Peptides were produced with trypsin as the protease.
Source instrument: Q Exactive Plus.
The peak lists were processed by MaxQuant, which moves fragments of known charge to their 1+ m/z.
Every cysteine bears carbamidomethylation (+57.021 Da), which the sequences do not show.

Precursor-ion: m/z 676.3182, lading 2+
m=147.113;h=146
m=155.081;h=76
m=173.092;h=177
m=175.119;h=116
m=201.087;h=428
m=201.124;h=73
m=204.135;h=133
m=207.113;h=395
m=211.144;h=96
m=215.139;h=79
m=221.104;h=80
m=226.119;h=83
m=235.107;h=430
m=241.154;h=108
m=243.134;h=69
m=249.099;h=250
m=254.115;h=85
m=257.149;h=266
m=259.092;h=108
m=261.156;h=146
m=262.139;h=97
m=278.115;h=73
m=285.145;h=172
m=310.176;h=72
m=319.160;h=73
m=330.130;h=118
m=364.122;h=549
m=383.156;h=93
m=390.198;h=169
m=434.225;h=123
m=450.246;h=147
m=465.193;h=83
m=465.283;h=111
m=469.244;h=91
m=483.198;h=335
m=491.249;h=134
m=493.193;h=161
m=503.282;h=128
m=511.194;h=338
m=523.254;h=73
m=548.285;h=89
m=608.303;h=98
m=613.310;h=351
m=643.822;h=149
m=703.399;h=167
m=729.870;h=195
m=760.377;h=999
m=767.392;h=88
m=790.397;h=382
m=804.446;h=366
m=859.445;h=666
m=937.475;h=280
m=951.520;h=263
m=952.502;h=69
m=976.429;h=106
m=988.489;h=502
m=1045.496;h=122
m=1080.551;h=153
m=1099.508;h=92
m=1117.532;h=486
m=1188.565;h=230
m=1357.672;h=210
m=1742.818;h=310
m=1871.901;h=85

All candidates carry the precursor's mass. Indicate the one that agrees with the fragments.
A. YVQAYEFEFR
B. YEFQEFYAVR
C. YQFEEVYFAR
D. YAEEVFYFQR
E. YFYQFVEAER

Choose D, YAEEVFYFQR. b and y ions matched to peaks: 2 for A, 2 for B, 2 for C, 10 for D and 2 for E.

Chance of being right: 0.99
Assigned peaks: {"760.377": "y5", "859.445": "y6", "988.489": "y7", "1117.532": "y8", "235.107": "b2", "207.113": "a2", "613.310": "y4", "1188.565": "y9", "493.193": "b4", "450.246": "y3", "330.130": "internal AEE", "175.119": "y1"}